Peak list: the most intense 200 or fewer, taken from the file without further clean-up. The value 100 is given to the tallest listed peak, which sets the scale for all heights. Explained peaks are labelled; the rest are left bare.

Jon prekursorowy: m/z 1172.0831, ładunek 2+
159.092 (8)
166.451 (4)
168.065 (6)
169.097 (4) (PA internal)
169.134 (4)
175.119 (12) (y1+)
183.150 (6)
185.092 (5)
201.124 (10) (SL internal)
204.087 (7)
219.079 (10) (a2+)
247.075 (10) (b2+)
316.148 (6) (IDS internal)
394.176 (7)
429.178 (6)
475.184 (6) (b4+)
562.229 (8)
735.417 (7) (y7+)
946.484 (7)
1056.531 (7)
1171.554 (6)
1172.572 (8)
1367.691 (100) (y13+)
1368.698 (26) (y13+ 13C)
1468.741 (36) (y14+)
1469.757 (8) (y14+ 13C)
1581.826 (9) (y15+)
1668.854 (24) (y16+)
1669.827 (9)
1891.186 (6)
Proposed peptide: DMIDSLSLTPATAYETFAAVAR - probable
Calculated monoisotopic mass: 2342.1464 Da | Mass error: +2.2 ppm | Bond coverage: 8 of 21 | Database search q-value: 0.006 | Neutral mass: 2342.152 Da

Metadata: Sample conditions: organism: Pseudodiploria clivosa; material: coral nubbin (tissue with skeleton). Proteins were digested with trypsin. Data acquired on Orbitrap Fusion Lumos.